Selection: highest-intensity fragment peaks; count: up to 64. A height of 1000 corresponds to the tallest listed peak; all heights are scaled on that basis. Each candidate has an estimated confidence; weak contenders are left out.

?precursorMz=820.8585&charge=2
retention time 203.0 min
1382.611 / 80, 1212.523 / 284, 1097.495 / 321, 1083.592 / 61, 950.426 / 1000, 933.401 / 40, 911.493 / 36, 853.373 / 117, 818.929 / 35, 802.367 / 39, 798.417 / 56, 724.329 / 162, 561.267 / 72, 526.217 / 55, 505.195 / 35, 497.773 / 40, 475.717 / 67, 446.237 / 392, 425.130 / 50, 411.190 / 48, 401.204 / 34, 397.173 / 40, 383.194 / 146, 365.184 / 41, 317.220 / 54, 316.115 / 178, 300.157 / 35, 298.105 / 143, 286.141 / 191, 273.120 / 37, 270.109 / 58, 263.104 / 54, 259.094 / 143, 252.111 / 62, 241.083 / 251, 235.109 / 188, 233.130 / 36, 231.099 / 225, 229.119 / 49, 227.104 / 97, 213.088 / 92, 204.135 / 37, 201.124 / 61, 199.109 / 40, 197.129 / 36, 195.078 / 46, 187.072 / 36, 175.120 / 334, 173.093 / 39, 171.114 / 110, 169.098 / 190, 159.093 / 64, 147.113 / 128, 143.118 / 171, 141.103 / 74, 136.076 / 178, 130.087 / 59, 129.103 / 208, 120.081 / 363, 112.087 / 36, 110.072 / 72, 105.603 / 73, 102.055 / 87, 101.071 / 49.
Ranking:
1. EEGLDFPEYDGVDR, high, 99%
Modifications: none; Explained intensity: 73%; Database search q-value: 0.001
Fragment assignments:
102.055	a1+
112.087	immonium R-NH3
120.081	immonium F
136.076	immonium Y
143.118	int GL-CO
171.114	int GL
175.120	y1+
187.072	int EG
199.109	int PE-CO
201.124	int LD-CO
227.104	int PE
229.119	int LD
231.099	a2+
235.109	int DF-CO
241.083	b2-H2O+
259.094	b2+
263.104	int DF
273.120	y2-NH3+
286.141	int GLD
298.105	b3-H2O+
300.157	int EGL
316.115	b3+
411.190	b4-H2O+
446.237	y4+
475.717	y8++
505.195	int PEYD
526.217	b5-H2O+
561.267	y5+
724.329	y6+
853.373	y7+
933.401	y8-NH3+
950.426	y8+
1097.495	y9+
1212.523	y10+

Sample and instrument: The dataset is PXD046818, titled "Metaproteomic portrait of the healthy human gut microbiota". Experimental condition: organism: human gut metagenome; material: feces; clinical group: healthy. Protein digestion was performed with trypsin. Note that the data were acquired on orbitrap with HCD fragmentation.